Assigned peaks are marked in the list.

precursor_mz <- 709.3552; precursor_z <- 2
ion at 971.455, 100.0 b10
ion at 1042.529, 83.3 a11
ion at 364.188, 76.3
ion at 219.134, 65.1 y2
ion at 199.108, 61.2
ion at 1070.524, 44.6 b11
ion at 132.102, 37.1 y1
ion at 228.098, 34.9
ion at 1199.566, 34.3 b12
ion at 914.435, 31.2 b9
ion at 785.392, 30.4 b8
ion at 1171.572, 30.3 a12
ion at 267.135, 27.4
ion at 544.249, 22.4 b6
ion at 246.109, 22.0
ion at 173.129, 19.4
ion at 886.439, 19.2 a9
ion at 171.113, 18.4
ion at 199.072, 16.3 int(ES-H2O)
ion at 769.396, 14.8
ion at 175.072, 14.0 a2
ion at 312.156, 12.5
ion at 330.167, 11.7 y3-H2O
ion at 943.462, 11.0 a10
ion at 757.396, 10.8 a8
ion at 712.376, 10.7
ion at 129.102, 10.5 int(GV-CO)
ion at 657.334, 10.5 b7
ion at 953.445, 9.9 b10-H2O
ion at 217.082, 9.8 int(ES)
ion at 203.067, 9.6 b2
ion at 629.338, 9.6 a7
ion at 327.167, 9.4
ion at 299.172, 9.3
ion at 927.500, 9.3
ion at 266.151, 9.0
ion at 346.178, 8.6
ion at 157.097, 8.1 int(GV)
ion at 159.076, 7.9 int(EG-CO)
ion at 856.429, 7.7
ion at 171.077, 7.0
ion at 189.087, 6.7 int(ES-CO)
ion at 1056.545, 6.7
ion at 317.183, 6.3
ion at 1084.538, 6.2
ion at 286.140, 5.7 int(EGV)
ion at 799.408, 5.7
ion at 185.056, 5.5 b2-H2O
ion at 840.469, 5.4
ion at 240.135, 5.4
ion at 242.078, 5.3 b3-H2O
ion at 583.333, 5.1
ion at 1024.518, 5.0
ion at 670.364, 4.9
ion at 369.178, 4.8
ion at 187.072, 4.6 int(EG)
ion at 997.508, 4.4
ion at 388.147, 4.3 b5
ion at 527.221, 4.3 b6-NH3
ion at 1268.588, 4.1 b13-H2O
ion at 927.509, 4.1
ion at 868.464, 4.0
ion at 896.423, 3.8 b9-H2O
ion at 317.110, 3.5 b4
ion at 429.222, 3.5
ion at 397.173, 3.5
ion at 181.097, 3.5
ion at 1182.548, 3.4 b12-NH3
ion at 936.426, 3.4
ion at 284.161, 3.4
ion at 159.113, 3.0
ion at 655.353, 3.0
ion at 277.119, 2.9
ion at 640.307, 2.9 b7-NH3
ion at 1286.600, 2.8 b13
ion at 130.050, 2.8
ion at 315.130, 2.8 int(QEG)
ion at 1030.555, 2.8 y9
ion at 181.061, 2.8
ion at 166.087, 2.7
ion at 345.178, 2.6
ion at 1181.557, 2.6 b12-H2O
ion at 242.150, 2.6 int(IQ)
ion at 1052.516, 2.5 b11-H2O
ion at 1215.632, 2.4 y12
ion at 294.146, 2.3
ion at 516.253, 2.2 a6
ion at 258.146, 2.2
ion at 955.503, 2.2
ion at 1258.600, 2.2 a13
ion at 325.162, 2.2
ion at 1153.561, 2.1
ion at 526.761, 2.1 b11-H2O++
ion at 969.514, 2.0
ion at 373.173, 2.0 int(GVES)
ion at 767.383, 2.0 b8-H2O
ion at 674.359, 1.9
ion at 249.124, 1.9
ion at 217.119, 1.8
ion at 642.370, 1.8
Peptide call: DSGGARIQEGVESL [0.90]
Calculated mass: 1416.6845 Da
Share of listed intensity explained: 60%
Bond coverage: 11 of 13
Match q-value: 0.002
Protein: Propionyl-CoA carboxylase beta chain, mitochondrial (pccb-1, Q20676)
Residues: 156-169
Species: Caenorhabditis elegans
Observed mass: 1416.696 Da
Specificity: one end was not made by the enzyme
Order taken from the database: D1-S2

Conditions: The sample material stems from Caenorhabditis elegans. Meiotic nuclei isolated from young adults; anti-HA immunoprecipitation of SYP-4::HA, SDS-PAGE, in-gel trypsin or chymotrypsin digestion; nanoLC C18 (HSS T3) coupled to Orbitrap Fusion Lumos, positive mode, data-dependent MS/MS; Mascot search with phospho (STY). Sample details: strain: syp-4::ha(ie29); gfp::cosa-1(meIs8); genotype: HA-tagged SYP-4, GFP-tagged COSA-1; material: meiotic nuclei from germline; time: young adult (48 hours after L1); medium: peptone-enriched nematode growth medium with E. coli OP50; treatment: bait: anti-HA antibody (SYP-4::HA); extract: anti-HA immunoprecipitation, in-gel digestion. The sample was digested using chymotrypsin.